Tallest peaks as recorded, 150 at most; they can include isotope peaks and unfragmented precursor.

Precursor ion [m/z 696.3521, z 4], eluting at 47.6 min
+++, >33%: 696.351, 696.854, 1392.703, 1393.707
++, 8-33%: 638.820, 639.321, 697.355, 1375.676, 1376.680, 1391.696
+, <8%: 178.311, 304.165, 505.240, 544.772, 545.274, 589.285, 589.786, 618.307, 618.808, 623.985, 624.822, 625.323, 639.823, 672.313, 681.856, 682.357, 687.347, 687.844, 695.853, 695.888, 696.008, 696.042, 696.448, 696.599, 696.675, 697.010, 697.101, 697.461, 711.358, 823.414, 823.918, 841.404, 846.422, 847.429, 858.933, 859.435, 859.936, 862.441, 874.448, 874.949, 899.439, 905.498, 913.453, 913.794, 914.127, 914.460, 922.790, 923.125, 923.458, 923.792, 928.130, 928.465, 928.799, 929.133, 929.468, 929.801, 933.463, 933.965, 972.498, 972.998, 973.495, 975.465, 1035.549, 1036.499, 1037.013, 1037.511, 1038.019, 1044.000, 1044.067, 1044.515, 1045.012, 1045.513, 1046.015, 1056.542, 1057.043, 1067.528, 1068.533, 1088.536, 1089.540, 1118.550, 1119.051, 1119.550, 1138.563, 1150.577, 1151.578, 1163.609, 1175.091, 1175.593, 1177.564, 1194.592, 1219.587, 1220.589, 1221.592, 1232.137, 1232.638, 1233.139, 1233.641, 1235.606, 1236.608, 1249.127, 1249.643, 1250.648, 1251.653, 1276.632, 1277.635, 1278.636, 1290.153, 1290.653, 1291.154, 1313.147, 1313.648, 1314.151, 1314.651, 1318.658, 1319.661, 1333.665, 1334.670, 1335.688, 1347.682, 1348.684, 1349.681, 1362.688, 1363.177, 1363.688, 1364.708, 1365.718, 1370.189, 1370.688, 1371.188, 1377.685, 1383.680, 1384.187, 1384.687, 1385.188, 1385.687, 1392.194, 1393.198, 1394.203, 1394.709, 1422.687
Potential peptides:
1. MGDHLTNLHRLGGPEAGLGEYLFER | near certain, 99%
Modifications: none
Theoretical neutral mass: 2781.3657 Da
Mass error: +4.9 ppm
Cleavages seen: 15 of 24
Species: Homo sapiens
Neutral mass: 2781.379 Da
Order not fixed by the main ion series: M1-D3, L5-T6, N7-L8, R10-G12, G13-E15, G17-L18
Peaks accounted for: 304.165 = y2+, 623.985 = b18+++, 672.313 = c6+, 681.856 = c12++, 682.357 = c12++ isotope, 696.351 = prec++++, 696.599 = prec++++ isotope, 711.358 = z5+, 823.414 = c15++, 823.918 = c15++ isotope, 841.404 = z6+H+, 858.933 = c16++, 859.435 = c16++ isotope, 859.936 = c16++ 2nd isotope, 874.448 = z16++, 874.949 = z16++ isotope, 899.439 = c8+, 928.130 = prec+++, 972.498 = c19++, 972.998 = c19++ isotope, 973.495 = c19++ 2nd isotope, 1036.499 = c9+, 1037.013 = c20++, 1037.511 = c20++ isotope, 1038.019 = c20++ 2nd isotope, 1056.542 = z19++, 1057.043 = z19++ isotope, 1067.528 = z9+, 1068.533 = z9+H+, 1118.550 = c21++, 1119.051 = c21++ isotope, 1119.550 = c21++ 2nd isotope, 1138.563 = z10+, 1163.609 = z21++, 1175.091 = c22++, 1175.593 = c22++ isotope, 1232.137 = z22++, 1232.638 = z22++ isotope, 1233.139 = z22++ 2nd isotope, 1233.641 = z22++ 3rd isotope, 1313.147 = c24++, 1313.648 = c24++ isotope, 1314.151 = c24++ 2nd isotope, 1314.651 = c24++ 3rd isotope, 1391.696 = prec++, 1392.194 = prec++ isotope, 1422.687 = z13+H+
Likely co-fragmented peptide: GVFPENFTERVP/2 at m/z 696.35, with 862.441 = y7+, 1088.536 = y9+, 1177.564 = b10+, 1235.606 = y10+, 1276.632 = b11+, 1334.670 = y11+

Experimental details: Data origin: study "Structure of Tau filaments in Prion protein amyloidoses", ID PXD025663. organism=Homo sapiens. Recorded for this sample: material: frontal cortex; clinical group: Alzheimer disease; extract: sarkosyl-insoluble Tau fraction. Cleavage enzyme: trypsin. Instrument and fragmentation method: Orbitrap Fusion Lumos, EThcD.